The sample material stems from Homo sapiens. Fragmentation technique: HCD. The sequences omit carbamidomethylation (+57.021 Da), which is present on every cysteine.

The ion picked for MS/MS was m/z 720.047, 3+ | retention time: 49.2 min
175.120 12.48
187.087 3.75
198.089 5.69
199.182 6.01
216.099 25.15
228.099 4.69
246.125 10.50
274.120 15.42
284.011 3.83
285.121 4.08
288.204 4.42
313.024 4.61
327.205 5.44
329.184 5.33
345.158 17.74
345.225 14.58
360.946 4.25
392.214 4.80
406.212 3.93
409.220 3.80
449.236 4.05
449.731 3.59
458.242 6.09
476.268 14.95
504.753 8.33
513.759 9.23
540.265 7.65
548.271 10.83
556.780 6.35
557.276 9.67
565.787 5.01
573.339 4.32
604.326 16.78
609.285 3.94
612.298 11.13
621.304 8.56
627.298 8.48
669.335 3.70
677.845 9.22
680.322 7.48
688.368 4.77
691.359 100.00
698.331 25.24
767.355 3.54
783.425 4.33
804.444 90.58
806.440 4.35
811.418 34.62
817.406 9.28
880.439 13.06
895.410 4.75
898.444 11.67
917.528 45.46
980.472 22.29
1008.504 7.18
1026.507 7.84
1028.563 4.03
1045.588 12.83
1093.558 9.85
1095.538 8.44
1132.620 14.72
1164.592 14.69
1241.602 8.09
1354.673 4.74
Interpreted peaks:
* 175.120 = y1
* 198.089 = internal-SQ-H2O
* 216.099 = internal-SQ
* 288.204 = y2
* 329.184 = internal-LSQ
* 345.225 = y3
* 406.212 = b8++
* 409.220 = b4
* 449.731 = b9++
* 476.268 = y4
* 504.753 = b10-H2O++
* 513.759 = b10++
* 540.265 = b5
* 548.271 = b11-H2O++
* 557.276 = b11++
* 604.326 = y5
* 609.285 = b6-H2O
* 612.298 = b12-H2O++
* 621.304 = b12++
* 627.298 = b6
* 669.335 = b13-NH3++
* 677.845 = b13++
* 680.322 = b7-H2O
* 691.359 = y6
* 698.331 = b7
* 783.425 = a8
* 804.444 = y7
* 811.418 = b8
* 880.439 = b9-H2O
* 898.444 = b9
* 917.528 = y8
* 1008.504 = b10-H2O
* 1026.507 = b10
* 1028.563 = y9-NH3
* 1045.588 = y9
* 1095.538 = b11-H2O
* 1132.620 = y10
* 1241.602 = b12
* 1354.673 = b13
Putative peptide: LASHMSALSQSQLISQMGIR - 0.99
Modified residues: none
Calculated mass: 2157.1034 Da
Intensity explained: 77%
Bonds covered: 16 of 19
Protein's organism: Homo sapiens